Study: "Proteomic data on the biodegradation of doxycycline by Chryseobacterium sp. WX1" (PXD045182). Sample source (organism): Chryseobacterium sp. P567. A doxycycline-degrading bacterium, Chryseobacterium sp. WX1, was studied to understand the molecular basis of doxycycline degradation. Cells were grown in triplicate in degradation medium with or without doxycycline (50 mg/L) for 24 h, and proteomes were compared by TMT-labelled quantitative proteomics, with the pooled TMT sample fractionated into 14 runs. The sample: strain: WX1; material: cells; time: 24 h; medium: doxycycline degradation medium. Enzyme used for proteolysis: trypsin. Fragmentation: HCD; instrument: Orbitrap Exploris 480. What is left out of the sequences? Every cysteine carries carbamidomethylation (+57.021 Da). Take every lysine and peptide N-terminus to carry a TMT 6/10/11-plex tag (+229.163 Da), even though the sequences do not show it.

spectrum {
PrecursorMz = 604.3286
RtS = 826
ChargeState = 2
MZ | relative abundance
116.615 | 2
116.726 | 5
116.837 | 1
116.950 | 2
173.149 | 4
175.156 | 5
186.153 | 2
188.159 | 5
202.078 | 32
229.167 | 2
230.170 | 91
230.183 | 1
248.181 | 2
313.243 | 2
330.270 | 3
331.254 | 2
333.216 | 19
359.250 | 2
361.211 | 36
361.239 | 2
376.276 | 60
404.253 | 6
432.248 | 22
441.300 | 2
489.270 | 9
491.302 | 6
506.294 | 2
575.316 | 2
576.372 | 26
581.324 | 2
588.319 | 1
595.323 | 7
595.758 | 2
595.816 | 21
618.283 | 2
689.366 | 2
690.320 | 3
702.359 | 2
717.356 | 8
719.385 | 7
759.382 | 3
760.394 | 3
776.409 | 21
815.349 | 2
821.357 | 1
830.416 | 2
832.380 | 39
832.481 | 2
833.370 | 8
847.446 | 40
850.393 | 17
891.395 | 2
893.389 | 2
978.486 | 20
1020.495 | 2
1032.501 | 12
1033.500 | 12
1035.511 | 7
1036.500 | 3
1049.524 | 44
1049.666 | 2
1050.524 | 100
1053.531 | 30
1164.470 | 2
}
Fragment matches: 376.276 = y1, 491.302 = y2, 719.385 = y4, 776.409 = y5, 847.446 = y6, 361.211 = b1, 432.248 = b2, 489.270 = b3, 717.356 = b5, 832.380 = b6, 359.250 = y1-NH3, 588.319 = y3-NH3, 702.359 = y4-NH3, 759.382 = y5-NH3, 830.416 = y6-NH3, 815.349 = b6-NH3, 333.216 = a1, 404.253 = a2, 595.323 = precursor-H2O(2+), 595.816 = precursor-NH3(2+), 230.170 = tag ion
Interpretation: MAGNNDK (98%)
Modifications: only the fixed ones
Molecular formula: C44[13C]8H88N12[15N]2O16S
Theoretical neutral mass: 1206.6433 Da
Share of listed intensity explained: 51%
Bond coverage: 5 of 6
Protein: TetR/AcrR family transcriptional regulator (EU348_00930, A0A411DHG6)
Position in protein: 172-178
Residues whose order the peaks leave open: none